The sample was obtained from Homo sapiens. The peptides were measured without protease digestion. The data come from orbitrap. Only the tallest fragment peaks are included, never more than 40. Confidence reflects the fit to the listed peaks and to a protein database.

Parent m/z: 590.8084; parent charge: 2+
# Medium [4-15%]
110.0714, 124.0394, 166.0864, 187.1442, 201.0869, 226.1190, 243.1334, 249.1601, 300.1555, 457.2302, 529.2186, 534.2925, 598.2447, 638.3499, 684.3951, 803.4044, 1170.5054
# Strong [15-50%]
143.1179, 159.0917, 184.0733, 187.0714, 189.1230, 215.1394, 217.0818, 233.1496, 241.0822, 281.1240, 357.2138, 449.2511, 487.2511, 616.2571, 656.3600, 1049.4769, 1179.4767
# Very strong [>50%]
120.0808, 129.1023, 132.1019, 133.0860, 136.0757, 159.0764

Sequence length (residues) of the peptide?
Peptide length = 10 residues.

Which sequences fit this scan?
{"GELDKIYETL": "very high"}

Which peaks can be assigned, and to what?
136.08 imm. Y; 132.10 y1; 159.08 a2; 187.07 b2; 233.15 y2; 656.36 b6; 215.14 y2-H2O; 357.21 int LDK; 300.16 b3; 534.29 int KIYE

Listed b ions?
b2, b3 and b6.

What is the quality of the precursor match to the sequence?
The error is -0.1 ppm relative to the theoretical m/z of 590.8084.

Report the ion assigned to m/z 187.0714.
For m/z 187.0714, the assignment is b2: the first 2 residues (GE), charge 1+.